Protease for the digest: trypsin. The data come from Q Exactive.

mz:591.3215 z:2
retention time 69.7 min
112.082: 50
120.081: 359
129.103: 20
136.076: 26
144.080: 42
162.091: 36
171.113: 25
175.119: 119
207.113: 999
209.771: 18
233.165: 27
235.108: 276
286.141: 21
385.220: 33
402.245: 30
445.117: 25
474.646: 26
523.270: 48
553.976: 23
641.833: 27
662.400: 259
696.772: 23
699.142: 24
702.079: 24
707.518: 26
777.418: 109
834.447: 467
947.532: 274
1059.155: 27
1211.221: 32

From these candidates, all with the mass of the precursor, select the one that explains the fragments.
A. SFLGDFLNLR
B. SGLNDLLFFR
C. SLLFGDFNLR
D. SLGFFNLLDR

A
b and y ion matches: 6 for A, 1 for B, 2 for C and 2 for D.

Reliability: firm
Peaks accounted for: 175.119: y1 +R, 402.245: y3 +NL, 662.400: y5 +FL, 834.447: y7 +GD, 947.532: y8 +L, 235.108: b2 +SF, 385.220: y3-NH3, 207.113: a2, 171.113: int(LG), 286.141: int(LGD), 120.081: immonium F